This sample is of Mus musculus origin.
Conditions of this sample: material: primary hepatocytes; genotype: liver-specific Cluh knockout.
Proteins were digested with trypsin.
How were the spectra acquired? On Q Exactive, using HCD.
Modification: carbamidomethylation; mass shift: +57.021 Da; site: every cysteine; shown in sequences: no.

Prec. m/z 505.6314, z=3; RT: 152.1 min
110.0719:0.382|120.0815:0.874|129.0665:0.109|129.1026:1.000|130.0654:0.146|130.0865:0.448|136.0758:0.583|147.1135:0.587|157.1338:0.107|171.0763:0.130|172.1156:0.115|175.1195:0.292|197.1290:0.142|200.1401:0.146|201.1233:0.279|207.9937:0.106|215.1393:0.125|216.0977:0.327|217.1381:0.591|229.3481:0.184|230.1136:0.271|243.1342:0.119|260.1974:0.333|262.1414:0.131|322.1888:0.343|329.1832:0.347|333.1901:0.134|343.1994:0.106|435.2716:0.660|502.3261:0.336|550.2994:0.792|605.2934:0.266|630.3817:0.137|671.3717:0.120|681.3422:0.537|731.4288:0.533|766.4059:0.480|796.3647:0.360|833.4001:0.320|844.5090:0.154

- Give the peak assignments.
  147.1135 (y1+ +K) | 260.1974 (y2+ +L) | 502.3261 (y4+ +LE) | 630.3817 (y5+ +Q) | 731.4288 (y6+ +T) | 844.5090 (y7+ +L) | 201.1233 (b2+ +IS) | 329.1832 (b3+ +Q) | 671.3717 (b6+ +LTQ) | 129.1026 (y1-H2O+) | 130.0865 (y1-NH3+) | 343.1994 (QLT internal)

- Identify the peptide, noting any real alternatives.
  ISQLTQLTQLELK
ID confidence: firm, 99%
Alternatives: n/a

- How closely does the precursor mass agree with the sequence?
  Theoretical m/z = 505.6311, thus error = +0.5 ppm.

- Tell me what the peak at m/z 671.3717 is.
  That's b6+ at m/z 671.3717, in other words the first 6 residues (ISQLTQ), charge 1+.

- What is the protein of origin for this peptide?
  Volume-regulated anion channel subunit LRRC8D (Lrrc8d, Q8BGR2), residues 795 to 807.

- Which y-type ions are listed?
  y1, y2, y4, y5, y6 and y7.